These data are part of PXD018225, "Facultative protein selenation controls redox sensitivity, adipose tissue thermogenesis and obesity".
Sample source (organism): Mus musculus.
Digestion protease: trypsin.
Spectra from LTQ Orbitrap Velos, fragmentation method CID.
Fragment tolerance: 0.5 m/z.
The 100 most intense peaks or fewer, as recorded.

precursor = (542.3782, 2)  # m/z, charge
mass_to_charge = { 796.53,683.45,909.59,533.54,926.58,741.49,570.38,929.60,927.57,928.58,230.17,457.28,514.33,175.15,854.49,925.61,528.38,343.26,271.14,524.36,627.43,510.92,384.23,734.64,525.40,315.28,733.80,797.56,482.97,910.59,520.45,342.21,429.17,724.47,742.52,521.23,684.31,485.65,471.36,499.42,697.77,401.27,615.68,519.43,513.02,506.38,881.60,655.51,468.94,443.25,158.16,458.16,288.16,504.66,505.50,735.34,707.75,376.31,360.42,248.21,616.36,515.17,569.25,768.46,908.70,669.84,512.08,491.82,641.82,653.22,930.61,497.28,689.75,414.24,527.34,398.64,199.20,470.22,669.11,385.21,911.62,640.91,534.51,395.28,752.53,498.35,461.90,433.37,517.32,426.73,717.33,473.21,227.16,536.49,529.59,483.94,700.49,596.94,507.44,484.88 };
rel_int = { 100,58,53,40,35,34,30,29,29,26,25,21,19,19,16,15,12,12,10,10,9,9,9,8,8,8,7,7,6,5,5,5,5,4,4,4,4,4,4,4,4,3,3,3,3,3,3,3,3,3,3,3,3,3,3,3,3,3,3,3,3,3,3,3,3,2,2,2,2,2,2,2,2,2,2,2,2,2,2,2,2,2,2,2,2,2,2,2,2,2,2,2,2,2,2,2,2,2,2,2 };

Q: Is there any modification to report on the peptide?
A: Yes. Present: a TMT 6/10/11-plex tag on the N-terminus.

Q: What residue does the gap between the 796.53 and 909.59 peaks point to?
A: Taking the difference yields 113.06, in agreement with leucine or isoleucine (L/I), residue mass 113.08.

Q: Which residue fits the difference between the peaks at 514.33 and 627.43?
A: Peak-to-peak difference 113.10; matches leucine or isoleucine (L/I), residue mass 113.08.

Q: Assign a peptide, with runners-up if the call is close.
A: [TMT6plex]-LNLLLLR
Certainty: 0.95

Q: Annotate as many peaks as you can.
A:
175.15: y1
271.14: y2-NH3
288.16: y2
315.28: a1
343.26: b1
384.23: y3-NH3
385.21: y3-NH3 iso1
401.27: y3
457.28: b2
458.16: b2 iso1
497.28: y4-NH3
514.33: y4
515.17: y4 iso1
533.54: precursor-H2O^2+
570.38: b3
627.43: y5
683.45: b4
684.31: b4 iso1
724.47: y6-NH3
741.49: y6
742.52: y6 iso1
796.53: b5
797.56: b5 iso1
909.59: b6
910.59: b6 iso1

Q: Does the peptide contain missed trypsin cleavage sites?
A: There are none.

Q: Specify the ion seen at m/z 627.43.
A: The peak at m/z 627.43 comes from y5, that is, the last 5 residues (LLLLR), charge 1+.